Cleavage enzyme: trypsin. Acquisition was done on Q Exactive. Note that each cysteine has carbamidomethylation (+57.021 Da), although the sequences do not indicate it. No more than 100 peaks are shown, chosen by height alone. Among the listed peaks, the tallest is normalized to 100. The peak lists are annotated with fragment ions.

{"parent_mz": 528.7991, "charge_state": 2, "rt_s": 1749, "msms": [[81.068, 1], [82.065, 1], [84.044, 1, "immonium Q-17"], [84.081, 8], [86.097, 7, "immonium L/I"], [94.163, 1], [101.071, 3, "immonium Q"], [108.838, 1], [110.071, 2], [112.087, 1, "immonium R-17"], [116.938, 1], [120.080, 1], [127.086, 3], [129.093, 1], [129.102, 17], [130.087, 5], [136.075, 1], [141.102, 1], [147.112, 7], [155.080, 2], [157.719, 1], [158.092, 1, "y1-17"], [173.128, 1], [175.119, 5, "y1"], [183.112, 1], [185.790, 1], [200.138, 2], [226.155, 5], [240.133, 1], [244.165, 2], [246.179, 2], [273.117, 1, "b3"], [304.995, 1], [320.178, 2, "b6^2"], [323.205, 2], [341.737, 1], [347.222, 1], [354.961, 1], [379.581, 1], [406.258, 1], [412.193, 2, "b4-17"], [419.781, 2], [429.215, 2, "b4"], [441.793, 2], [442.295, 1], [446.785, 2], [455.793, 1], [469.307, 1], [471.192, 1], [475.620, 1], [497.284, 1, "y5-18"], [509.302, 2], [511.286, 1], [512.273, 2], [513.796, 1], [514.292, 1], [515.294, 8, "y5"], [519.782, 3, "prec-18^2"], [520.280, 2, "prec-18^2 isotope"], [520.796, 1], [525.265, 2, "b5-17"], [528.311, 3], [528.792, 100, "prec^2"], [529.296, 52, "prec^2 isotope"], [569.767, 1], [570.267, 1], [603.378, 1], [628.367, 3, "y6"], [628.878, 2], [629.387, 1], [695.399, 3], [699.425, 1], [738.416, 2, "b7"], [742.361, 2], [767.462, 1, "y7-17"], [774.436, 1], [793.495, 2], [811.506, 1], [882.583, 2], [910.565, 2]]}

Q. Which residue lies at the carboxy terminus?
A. The residue is arginine (R).

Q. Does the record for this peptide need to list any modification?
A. None to report.

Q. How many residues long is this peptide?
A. 10 residues.

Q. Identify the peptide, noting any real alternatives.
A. SGQRIPVSGR, probability 98%

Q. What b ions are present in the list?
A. b3, b4, b6 and b7.

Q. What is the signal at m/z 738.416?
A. What appears at m/z 738.416 is b7, namely the first 7 residues (SGQRIPV), charge 1+.

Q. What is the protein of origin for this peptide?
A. Ferredoxin-2, mitochondrial (FDX2, Q6P4F2, Homo sapiens), residues 76 to 85.

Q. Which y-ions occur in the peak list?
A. y1, y5 and y6.